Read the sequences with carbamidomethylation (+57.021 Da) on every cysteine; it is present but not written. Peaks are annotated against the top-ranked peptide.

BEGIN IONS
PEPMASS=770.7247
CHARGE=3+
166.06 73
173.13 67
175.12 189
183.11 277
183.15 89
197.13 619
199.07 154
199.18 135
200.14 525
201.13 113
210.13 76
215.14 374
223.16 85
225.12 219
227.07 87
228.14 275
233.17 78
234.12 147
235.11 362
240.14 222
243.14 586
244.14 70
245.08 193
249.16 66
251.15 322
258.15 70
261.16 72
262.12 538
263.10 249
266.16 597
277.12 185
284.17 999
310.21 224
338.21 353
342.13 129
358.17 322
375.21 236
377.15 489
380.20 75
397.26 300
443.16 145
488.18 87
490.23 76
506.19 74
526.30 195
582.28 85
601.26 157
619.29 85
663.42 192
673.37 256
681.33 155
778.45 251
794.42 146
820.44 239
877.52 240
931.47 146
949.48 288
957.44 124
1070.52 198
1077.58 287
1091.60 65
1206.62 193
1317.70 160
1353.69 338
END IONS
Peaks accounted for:
y2 +HK: 284.17
y3 +I: 397.26
y4 +E: 526.30
y5 +F: 673.37
y6 +F: 820.44
y7 +E: 949.48
y8 +K: 1077.58
y9 +E: 1206.62
y10 +F: 1353.69
b2 +[-17.0265]-QL: 225.12
b3 +L: 338.21
b5 +ED: 582.28
b8 +FN[+0.9840]I: 957.44
b11^2 +FEK: 681.33
y2-H2O: 266.16
y7-H2O: 931.47
a2: 197.13
a3: 310.21
int LED: 358.17
int EIH: 380.20
Suggested sequence: [-17.0265]-QLLEDFN[+0.9840]IFEKEFFEIHK
Chance of being right: 50%
Alternatives: [-17.0265]-QLLEDFNIFEKEFFEIHK isolated at M+1 [45%]
Observed mass: 2309.152 Da

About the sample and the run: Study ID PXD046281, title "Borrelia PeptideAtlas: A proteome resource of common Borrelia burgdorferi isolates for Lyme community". Sample organism: Borreliella burgdorferi. The sample: strain: B31; time: stationary phase; method: Q Exactive.